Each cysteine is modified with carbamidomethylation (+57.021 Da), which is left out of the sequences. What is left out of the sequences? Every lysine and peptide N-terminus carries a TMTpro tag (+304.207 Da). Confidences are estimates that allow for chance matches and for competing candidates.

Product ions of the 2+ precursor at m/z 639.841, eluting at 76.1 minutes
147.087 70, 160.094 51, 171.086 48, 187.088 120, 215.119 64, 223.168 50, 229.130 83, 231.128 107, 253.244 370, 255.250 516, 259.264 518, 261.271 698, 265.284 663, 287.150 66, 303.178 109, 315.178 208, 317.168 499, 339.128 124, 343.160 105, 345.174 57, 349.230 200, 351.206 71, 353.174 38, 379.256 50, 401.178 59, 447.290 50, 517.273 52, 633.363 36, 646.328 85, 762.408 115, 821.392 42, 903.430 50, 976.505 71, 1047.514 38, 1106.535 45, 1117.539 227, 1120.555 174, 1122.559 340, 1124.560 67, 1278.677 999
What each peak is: y3 303.178 | y5 517.273 | y8 903.430 | b2 447.290 | b3 633.363 | b4 762.408 | b6 976.505 | y4-NH3 401.178 | prec 1278.677
Sequence: AAWEVDAGR
Confidence: 0.90
Molecular formula: C50[13C]7H88N14[15N]2O17; Theoretical neutral mass: 1277.6689 Da; Share of listed intensity explained: 21%; Cleavages seen: 5 of 8; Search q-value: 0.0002; Order not fixed by the main ion series: V5-D6, A7-R9

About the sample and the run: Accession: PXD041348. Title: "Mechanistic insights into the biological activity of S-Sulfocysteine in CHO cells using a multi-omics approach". The sample was sourced from Cricetulus griseus. The sample: run type: fraction series; strain: CHO-K1 GS; material: cells; extract: tryptic peptides, high pH reversed-phase fraction; fraction: fraction 2. Digestion protease: trypsin. Acquisition was done on timsTOF Pro.